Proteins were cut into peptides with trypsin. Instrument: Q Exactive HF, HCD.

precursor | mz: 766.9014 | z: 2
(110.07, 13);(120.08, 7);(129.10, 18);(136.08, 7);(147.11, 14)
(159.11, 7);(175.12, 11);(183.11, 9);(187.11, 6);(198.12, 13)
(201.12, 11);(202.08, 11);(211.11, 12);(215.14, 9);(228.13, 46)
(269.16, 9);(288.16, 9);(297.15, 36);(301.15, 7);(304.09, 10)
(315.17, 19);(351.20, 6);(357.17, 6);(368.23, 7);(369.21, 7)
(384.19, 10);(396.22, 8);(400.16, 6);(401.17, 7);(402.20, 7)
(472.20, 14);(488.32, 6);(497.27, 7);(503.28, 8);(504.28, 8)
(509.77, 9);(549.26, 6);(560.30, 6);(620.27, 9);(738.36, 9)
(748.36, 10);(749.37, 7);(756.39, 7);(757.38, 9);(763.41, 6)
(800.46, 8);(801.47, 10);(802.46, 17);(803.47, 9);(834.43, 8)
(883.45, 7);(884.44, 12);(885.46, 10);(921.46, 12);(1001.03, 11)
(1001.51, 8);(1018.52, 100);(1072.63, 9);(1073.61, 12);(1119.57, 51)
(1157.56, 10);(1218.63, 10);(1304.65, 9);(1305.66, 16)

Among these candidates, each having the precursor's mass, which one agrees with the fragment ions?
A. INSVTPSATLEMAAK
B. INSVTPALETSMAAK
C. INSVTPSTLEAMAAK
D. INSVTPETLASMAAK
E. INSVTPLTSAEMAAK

INSVTPSATLEMAAK (A).

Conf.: very high
Peak labels: {"y1-H2O": 129.10, "y1": 147.11, "internal SV-CO": 159.11, "internal SV": 187.11, "y2-NH3": 201.12, "internal NS": 202.08, "b2-NH3": 211.11, "internal TL": 215.14, "b2": 228.13, "internal SVT": 288.16, "b3-H2O": 297.15, "internal NSV": 301.15, "b3": 315.17, "internal TPSA": 357.17, "b4-H2O": 396.22, "internal NSVT": 402.20, "b5-H2O": 497.27, "y10^2": 509.77, "y5": 549.26, "y11^2": 560.30, "y7": 763.41, "y8": 834.43, "y9": 921.46, "y10-NH3": 1001.51, "y10": 1018.52, "y11": 1119.57, "y12": 1218.63, "y13": 1305.66}